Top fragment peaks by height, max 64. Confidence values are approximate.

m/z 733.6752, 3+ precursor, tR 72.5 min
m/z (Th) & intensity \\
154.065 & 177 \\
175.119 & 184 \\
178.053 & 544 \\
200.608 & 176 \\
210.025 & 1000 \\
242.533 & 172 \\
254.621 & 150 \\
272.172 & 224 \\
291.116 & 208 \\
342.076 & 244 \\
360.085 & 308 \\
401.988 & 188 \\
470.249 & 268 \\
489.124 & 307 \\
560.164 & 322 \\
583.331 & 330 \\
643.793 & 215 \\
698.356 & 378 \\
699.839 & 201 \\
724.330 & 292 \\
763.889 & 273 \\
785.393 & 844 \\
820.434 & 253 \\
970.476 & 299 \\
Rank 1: C[+39.9949]SEEALKKANDGQSDLSHAR
Confidence: 70%
Observed mass: 2198.004 Da
Ion assignments: 175.12 y1; 342.08 b3-H2O; 360.09 b3; 470.25 y4; 489.12 b4; 560.16 b5; 583.33 y5; 643.79 b12 2+; 698.36 y6; 699.84 y13 2+; 763.89 y14 2+; 785.39 y7; 820.43 y15 2+; 970.48 y9

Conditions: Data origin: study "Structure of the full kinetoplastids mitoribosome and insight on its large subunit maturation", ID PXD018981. Species in the dataset: Leishmania tarentolae and Trypanosoma cruzi cruzi. Digestion was done with trypsin. The data come from Q Exactive.